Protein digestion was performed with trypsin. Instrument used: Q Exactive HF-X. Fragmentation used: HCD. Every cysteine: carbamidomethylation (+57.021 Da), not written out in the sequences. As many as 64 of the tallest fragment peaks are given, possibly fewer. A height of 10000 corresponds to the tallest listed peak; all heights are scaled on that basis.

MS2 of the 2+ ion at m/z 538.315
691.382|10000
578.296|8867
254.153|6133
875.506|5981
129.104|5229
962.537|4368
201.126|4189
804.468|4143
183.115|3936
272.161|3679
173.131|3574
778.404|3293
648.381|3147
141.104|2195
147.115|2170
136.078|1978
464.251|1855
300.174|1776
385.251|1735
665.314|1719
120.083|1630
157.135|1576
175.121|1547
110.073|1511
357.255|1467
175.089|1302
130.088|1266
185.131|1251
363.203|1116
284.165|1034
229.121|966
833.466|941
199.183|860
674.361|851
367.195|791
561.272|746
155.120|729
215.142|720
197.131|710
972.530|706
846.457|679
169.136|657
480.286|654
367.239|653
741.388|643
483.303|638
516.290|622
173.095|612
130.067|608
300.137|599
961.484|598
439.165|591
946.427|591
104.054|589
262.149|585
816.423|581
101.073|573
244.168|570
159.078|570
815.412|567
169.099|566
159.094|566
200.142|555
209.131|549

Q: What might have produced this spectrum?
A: LSALLNTTSR (prob. 0.99)

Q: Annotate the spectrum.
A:
175.121: y1
363.203: y3
464.251: y4
578.296: y5
691.382: y6
804.468: y7
875.506: y8
962.537: y9
201.126: b2
272.161: b3
385.251: b4
561.272: y5-17
674.361: y6-17
183.115: b2-18
254.153: b3-18
367.239: b4-18
173.131: a2
244.168: a3
357.255: a4
157.135: internal-AL-28
159.078: internal-SA
185.131: internal-AL

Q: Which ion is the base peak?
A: m/z 691.382: y6, the last 6 residues (LNTTSR), charge 1+.

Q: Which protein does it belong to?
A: Uncharacterized protein (RAK27_18575, A0AAW9K4E5, Carnobacterium maltaromaticum), residues 85 to 94.